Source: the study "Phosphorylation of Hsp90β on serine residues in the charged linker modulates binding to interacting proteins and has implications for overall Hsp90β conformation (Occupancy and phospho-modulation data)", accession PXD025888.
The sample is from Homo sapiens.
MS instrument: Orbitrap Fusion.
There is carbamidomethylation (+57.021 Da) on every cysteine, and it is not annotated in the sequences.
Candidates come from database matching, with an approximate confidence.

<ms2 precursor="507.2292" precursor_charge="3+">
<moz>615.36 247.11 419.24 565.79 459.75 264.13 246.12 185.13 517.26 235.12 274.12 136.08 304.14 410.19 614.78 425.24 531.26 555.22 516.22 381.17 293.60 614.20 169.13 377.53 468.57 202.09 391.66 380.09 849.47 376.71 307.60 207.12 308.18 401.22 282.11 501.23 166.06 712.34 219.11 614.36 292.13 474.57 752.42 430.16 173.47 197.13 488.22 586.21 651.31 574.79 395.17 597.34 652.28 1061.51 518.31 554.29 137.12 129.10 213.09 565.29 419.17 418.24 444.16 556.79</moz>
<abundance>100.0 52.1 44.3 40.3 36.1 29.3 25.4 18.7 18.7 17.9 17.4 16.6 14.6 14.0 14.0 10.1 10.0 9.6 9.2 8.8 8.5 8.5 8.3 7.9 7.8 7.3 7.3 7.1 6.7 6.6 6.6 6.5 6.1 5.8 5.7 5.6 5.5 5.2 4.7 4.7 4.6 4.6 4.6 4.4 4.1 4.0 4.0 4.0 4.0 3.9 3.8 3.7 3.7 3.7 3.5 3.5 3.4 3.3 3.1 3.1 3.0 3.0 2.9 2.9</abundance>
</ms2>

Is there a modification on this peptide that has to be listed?
Modified: yes (phosphorylation on S5 and a heavy SILAC label on R12).

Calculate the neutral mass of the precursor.
1518.666 Da, where the mass equals 3 times (m/z − 1.00728).

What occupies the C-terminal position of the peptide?
Residue: arginine (R).

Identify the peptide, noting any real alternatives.
QYPDS[Phospho]PHPVPHR[Label:13C(6)15N(4)] - 99%

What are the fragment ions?
615.36: y_5
419.24: y_3
565.79: y_10-98(2+)
459.75: y_8-98(2+)
264.13: a_2
185.13: y_1
517.26: y_9-98(2+)
235.12: internal PH
274.12: b_2-18
136.08: immonium Y
410.19: y_10(3+)
614.78: y_10(2+)
425.24: y_7(2+)
614.20: internal PDS[Phospho]PH
169.13: internal PV-28
380.09: internal PDS[Phospho]
849.47: y_7
376.71: y_6(2+)
207.12: internal PH-28
308.18: y_5(2+)
501.23: p-18(3+)
292.13: b_2
474.57: p-98(3+)
752.42: y_6
197.13: internal PV
518.31: y_4
213.09: internal PD
444.16: b_7-18(2+)